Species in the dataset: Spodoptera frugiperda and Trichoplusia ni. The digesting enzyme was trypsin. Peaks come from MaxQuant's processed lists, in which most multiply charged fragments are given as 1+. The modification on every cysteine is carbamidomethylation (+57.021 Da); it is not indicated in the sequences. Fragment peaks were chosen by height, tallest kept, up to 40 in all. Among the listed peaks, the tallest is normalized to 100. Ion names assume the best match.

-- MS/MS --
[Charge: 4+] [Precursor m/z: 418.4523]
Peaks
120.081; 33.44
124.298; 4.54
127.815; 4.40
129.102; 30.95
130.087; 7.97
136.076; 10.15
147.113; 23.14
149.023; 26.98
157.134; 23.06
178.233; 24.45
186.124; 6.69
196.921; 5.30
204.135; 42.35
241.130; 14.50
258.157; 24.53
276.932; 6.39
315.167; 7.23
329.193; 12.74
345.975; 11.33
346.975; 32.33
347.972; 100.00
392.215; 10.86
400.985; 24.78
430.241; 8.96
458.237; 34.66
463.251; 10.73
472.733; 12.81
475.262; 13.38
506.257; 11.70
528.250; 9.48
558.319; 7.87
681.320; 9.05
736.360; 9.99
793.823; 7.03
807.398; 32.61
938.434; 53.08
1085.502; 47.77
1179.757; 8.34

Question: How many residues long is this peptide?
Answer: Residues: 14.

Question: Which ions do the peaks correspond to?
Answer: 938.434 (y8), 1085.502 (y9), 204.135 (y2), 458.237 (b4), 120.081 (F immonium), 129.102 (y1-H2O), 258.157 (b2), 147.113 (y1), 241.130 (b2-NH3), 329.193 (b3), 136.076 (Y immonium), 430.241 (a4), 130.087 (y1-NH3), 315.167 (y3-H2O), 186.124 (y2-H2O)

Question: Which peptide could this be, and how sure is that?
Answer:
1) TRAEQFYRGDNEGK | 0.99

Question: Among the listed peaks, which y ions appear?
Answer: y1, y2, y8 and y9.